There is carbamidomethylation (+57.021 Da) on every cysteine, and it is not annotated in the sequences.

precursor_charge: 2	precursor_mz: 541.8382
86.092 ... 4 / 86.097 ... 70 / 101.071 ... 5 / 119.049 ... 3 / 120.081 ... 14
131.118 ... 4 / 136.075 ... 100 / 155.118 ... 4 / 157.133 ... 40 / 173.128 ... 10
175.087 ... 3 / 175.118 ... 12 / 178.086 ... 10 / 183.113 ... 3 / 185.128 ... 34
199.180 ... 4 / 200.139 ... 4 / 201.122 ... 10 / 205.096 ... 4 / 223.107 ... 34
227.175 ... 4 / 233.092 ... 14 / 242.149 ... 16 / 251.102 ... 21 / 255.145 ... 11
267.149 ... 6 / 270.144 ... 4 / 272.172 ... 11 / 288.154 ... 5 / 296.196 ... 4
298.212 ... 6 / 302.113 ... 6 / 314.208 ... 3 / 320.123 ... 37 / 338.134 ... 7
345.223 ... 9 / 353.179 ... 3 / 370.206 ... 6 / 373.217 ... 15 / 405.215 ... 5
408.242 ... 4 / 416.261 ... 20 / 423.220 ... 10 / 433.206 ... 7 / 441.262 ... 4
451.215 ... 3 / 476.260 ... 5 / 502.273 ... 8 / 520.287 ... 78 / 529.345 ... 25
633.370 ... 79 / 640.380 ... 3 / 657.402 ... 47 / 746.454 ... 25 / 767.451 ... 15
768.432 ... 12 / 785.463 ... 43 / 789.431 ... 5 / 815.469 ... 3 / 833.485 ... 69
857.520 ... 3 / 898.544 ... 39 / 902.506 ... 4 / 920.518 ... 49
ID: AILQQIAAVR (0.99)
Modifications: none | Calculated mass: 1081.6608 Da | Precursor error: +1.0 ppm | Bonds covered: 7 of 9 | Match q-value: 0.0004 | Neutral mass: 1081.662 Da | Order not fixed by the main ion series: A1-I2, A8-V9
Labelled peaks: 86.097 -> Imm-L/I, 101.071 -> Imm-Q, 157.133 -> a2, 175.118 -> y1, 185.128 -> b2, 242.149 -> int(AAV), 298.212 -> b3, 345.223 -> y3, 370.206 -> int(LQQ), 416.261 -> y4, 441.262 -> y8-NH3++, 529.345 -> y5, 640.380 -> y6-NH3, 657.402 -> y6, 768.432 -> y7-NH3, 785.463 -> y7, 898.544 -> y8

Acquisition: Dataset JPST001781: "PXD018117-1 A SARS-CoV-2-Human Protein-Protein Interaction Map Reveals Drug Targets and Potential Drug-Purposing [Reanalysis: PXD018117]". Peptides were generated by digestion with trypsin. Measurements were performed with Q Exactive Plus as the instrument.